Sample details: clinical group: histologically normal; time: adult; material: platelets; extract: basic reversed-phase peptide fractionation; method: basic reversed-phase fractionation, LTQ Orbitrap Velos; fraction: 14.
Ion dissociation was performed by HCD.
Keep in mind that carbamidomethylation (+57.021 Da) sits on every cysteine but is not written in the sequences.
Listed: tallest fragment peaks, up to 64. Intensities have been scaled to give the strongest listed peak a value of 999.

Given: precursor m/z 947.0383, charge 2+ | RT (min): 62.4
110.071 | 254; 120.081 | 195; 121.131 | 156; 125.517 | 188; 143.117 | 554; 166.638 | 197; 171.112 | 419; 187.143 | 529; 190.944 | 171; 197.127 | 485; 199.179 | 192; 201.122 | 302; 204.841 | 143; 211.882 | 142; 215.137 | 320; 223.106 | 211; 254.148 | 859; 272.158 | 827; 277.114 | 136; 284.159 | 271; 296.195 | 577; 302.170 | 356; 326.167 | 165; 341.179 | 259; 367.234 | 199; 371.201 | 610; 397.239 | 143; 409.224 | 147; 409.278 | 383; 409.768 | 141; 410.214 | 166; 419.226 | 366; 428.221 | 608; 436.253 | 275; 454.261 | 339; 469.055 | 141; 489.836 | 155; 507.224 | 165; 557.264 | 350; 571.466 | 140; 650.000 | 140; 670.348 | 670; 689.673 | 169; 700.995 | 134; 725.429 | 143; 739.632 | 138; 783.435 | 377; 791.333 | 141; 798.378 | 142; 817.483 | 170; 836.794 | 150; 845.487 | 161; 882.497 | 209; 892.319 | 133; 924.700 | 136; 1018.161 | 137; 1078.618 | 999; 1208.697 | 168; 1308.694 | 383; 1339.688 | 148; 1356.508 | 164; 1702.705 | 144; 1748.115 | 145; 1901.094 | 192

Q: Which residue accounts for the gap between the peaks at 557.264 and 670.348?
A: Gap of 113.084 observed, consistent with residue mass 113.084 for leucine or isoleucine (L/I).

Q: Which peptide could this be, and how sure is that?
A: GLTLSLTEPVVILEGHSK
Match confidence: 99%

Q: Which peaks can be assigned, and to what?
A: 110.07: immonium H; 143.12: a2; 171.11: b2; 187.14: LT-CO internal; 197.13: PV internal; 201.12: LS internal; 215.14: LT internal; 254.15: b3-H2O; 272.16: b3; 284.16: TLS-H2O internal; 296.20: PVV internal; 302.17: TLS internal; 326.17: EPV internal; 367.23: b4-H2O; 371.20: y3; 409.28: PVVI internal; 410.21: y4-H2O; 428.22: y4; 454.26: b5-H2O; 557.26: y5; 670.35: y6; 783.44: y7; 882.50: y8; 1078.62: y10